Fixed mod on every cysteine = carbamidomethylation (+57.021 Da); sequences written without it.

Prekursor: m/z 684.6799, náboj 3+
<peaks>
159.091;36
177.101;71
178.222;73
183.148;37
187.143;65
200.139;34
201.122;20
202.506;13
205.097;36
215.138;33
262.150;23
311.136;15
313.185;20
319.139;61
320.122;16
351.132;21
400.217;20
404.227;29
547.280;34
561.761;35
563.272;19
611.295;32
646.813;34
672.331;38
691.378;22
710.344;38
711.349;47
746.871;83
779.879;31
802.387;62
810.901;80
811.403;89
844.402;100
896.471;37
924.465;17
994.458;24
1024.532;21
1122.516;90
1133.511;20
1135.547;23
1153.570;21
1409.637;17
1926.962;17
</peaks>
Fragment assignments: 262.150: y_2+ +SR | 994.458: y_8+ | 1122.516: y_10+ +GA | 561.761: y_10++ | 611.295: y_11++ +V | 646.813: y_12++ +A | 746.871: y_14++ +SL | 810.901: y_15++ +Q | 924.465: y_17++ +NI | 205.097: b_2+ +GF | 319.139: b_3+ +N | 802.387: y_15-NH3++ | 177.101: a_2+ | 400.217: int QSLA | 811.403: y_15++ isotope
Possible peptides:
1. GFNIQSLAVGATEQKDMSR | high, 99%
Formula: C86H142N26O30S; Calculated mass: 2051.0106 Da; Precursor error: +3.5 ppm; Species: Mycolicibacterium smegmatis; Neutral mass: 2051.018 Da; Residues the ladder does not order: G1-F2, S6-L7, G10-A11, T12-M17, S18-R19

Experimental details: Species sampled: Mycolicibacterium smegmatis. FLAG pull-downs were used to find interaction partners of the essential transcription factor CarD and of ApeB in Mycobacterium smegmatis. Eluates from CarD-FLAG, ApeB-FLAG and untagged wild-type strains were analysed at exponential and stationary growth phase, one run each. Conditions of this sample: material: cells; genotype: ApeB-FLAG; treatment: anhydrotetracycline induction; dose: 10 ng/mL anhydrotetracycline; time: stationary phase (24 h); medium: Middlebrook 7H9 with 0.2% glycerol and 0.05% Tween 80; extract: anti-FLAG immunoprecipitation eluate. Protease for the digest: trypsin. Precursors were fragmented using HCD; instrument: Orbitrap Fusion Lumos.